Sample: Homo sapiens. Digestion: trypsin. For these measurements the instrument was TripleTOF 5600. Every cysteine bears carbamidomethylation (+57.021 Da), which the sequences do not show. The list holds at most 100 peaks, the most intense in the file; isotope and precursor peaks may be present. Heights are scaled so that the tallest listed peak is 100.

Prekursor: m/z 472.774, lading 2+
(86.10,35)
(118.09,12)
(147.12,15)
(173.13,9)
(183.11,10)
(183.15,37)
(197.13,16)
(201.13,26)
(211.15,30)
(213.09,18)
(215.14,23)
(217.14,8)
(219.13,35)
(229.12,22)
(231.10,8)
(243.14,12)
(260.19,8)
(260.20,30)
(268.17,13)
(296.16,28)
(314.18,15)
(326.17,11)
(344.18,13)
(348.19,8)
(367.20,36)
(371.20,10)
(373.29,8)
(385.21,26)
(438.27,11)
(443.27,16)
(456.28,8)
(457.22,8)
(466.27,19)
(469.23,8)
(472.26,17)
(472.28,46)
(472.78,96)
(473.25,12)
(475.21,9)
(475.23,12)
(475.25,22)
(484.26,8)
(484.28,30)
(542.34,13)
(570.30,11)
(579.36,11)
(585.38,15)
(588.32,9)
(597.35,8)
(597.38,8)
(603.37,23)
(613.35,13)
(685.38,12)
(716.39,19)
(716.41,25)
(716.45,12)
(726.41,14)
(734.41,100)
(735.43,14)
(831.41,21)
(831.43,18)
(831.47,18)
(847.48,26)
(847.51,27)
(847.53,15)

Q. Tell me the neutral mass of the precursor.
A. The value is 943.533 Da, the product of (m/z − 1.00728) and 2.

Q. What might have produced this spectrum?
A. EIAAVIETV, 99%

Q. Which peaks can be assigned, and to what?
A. {"367.20": "b4-H2O+", "86.10": "imm. L/I", "219.13": "y2+", "484.28": "b5+", "296.16": "b3-H2O+", "201.13": "y2-H2O+", "385.21": "b4+", "215.14": "a2+", "466.27": "b5-H2O+", "314.18": "b3+", "726.41": "b7+", "344.18": "internal IET", "118.09": "y1+", "243.14": "b2+", "579.36": "b6-H2O+"}